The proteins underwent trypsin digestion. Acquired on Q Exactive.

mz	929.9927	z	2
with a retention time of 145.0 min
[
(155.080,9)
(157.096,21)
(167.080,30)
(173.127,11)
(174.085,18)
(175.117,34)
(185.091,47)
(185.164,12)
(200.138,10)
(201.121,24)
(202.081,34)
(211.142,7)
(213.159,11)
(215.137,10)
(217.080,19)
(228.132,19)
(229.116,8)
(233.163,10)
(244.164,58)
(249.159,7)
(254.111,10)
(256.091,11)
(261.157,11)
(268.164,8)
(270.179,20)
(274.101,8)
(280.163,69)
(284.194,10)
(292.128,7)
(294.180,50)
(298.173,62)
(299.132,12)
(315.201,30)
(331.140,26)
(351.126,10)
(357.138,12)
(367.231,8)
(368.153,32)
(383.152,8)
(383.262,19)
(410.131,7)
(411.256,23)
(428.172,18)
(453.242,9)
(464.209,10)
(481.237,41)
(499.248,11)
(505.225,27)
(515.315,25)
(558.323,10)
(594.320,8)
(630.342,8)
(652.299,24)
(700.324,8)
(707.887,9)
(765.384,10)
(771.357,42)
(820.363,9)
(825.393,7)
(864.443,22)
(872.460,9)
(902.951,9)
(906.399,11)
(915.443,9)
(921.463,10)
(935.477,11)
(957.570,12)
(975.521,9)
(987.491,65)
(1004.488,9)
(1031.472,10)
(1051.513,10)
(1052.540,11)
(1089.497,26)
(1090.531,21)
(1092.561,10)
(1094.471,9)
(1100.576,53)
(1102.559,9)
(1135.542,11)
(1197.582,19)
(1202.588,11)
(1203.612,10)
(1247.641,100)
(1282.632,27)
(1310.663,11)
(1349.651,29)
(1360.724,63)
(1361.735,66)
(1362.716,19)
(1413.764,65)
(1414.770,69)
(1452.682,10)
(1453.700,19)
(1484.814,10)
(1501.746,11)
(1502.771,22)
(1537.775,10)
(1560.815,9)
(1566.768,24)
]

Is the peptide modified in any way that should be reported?
No.

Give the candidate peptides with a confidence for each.
NSPSIIFIDEIDSIAPK
ID confidence: 0.99

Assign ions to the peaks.
174.085 = a2+, 202.081 = b2+, 244.164 = y2+, 298.173 = y3-NH3+, 299.132 = b3+, 315.201 = y3+, 368.153 = b4-H2O+, 411.256 = y4-NH3+, 481.237 = b5-H2O+, 499.248 = b5+, 505.225 = int FIDE, 515.315 = y5+, 558.323 = int PSIIF, 594.320 = b6-H2O+, 630.342 = y6+, 872.460 = y8+, 987.491 = y9+, 1100.576 = y10+, 1247.641 = y11+, 1360.724 = y12+, 1361.735 = y12+ isotope

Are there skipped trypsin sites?
Count: 0.

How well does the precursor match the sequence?
-0.8 ppm, based on a calculated m/z of 929.9935.

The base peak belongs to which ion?
At m/z 1247.641: y11+, corresponding to the last 11 residues (FIDEIDSIAPK), charge 1+.